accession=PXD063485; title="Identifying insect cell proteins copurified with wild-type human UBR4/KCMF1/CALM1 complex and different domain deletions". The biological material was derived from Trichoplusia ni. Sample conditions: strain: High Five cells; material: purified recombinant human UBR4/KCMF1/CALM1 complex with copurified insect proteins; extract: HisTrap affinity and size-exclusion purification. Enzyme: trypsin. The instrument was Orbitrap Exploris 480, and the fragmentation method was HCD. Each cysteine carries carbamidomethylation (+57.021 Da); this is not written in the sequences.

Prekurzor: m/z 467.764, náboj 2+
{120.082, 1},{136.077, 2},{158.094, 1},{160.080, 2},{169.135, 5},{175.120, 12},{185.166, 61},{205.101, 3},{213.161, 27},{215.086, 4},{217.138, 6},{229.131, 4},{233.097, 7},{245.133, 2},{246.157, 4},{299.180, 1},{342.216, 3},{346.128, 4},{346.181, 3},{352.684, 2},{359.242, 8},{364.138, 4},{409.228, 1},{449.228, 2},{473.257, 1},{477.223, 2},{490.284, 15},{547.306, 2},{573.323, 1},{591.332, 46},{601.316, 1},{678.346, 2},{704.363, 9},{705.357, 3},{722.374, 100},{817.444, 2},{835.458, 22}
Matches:
1) VLMTMIAR	0.99
Modifications: none
Elemental formula: C40H75N11O10S2
Monoisotopic mass: 933.5140 Da
Share of listed intensity explained: 94%
Bonds covered: 7 of 7
Fragment annotation:
y1 175.120
y2 246.157
y3 359.242
y4 490.284
y5 591.332
y6 722.374
y7 835.458
b2 213.161
y1-NH3 158.094
y2-NH3 229.131
y3-NH3 342.216
y4-NH3 473.257
y5-H2O 573.323
y6-H2O 704.363
y6-H2O 2+ 352.684
y7-H2O 817.444
y7-H2O 2+ 409.228
a2 185.166
internal MT-CO 205.101
internal MT-H2O 215.086
internal LM-CO 217.138
internal MT 233.097
internal LM 245.133
internal MTM-H2O 346.128
internal LMT 346.181
internal MTM 364.138
internal LMTM 477.223